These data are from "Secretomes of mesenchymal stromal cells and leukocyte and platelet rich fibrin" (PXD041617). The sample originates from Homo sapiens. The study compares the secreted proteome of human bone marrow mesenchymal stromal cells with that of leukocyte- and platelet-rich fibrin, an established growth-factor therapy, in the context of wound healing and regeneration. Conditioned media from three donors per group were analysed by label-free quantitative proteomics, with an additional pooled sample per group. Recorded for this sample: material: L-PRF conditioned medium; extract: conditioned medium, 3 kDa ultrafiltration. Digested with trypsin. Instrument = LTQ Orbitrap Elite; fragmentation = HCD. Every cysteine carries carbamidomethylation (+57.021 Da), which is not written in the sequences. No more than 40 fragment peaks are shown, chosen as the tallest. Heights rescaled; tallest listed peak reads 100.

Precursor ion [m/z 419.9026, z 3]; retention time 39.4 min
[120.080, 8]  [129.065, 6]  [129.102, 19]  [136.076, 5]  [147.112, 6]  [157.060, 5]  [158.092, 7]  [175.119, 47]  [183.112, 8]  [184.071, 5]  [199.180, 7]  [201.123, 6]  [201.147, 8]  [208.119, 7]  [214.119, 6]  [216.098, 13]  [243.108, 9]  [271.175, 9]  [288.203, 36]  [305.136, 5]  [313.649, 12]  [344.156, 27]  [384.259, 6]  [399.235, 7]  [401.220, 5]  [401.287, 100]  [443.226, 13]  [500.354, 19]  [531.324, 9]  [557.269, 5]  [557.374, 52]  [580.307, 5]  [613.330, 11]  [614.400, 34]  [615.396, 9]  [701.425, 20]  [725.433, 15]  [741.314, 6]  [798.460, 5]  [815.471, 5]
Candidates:
- TNQVNSGGVLLR - very high
PTMs: none
Precursor mass error: +1.8 ppm
Bond coverage: 10 of 11
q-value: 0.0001
From protein: Complement C1q subcomponent subunit C (C1QC, P02747)
Residues: 199-210
Protein's organism: Homo sapiens
Fragment assignments:
[120.080, 8][none]  [129.065, 6][none]  [129.102, 19][none]  [136.076, 5][none]  [147.112, 6][none]  [157.060, 5][none]  [158.092, 7][y1-NH3+]  [175.119, 47][y1+]  [183.112, 8][none]  [184.071, 5][none]  [199.180, 7][none]  [201.123, 6][none]  [201.147, 8][y3++]  [208.119, 7][none]  [214.119, 6][int VN]  [216.098, 13][b2+]  [243.108, 9][int NQ]  [271.175, 9][y2-NH3+]  [288.203, 36][y2+]  [305.136, 5][none]  [313.649, 12][none]  [344.156, 27][b3+]  [384.259, 6][y3-NH3+]  [399.235, 7][y8-H2O++]  [401.220, 5][none]  [401.287, 100][y3+]  [443.226, 13][b4+]  [500.354, 19][y4+]  [531.324, 9][none]  [557.269, 5][b5+]  [557.374, 52][y5+]  [580.307, 5][none]  [613.330, 11][none]  [614.400, 34][y6+]  [615.396, 9][none]  [701.425, 20][y7+]  [725.433, 15][none]  [741.314, 6][b8-NH3+]  [798.460, 5][none]  [815.471, 5][y8+]